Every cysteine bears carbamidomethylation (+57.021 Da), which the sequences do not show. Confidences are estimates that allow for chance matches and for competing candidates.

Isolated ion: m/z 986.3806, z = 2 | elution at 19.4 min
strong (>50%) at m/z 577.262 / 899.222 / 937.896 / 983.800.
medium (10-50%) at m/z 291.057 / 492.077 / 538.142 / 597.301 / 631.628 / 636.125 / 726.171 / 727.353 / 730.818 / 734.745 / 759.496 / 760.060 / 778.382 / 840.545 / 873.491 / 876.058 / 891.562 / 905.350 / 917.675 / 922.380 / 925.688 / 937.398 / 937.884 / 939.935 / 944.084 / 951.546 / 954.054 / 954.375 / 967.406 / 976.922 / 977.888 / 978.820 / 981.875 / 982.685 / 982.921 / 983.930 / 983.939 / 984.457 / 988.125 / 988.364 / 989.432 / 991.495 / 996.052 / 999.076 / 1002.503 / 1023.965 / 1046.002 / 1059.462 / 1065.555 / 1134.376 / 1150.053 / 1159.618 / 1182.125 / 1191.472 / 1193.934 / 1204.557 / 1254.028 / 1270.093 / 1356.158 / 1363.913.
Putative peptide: YGLQDS(+79.97)DEEEEEHPSK (confidence 35%); else YGLQDSDEEEEEHPS(+79.97)K (confidence 20%)
Observed mass: 1970.747 Da
Peak annotations under the best match:
577.262  b5
597.301  y5
937.398  precursor-H3PO4^2
937.896  precursor-H3PO4^2 iso1
967.406  y8-NH3

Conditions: The sample was obtained from Homo sapiens. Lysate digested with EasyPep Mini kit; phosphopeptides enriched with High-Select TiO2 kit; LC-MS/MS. Sample details: strain: HEK293T; material: cell lysate; extract: TiO2 phosphopeptide enrichment; genotype: GFP only (control). Digestion of the proteins employed trypsin.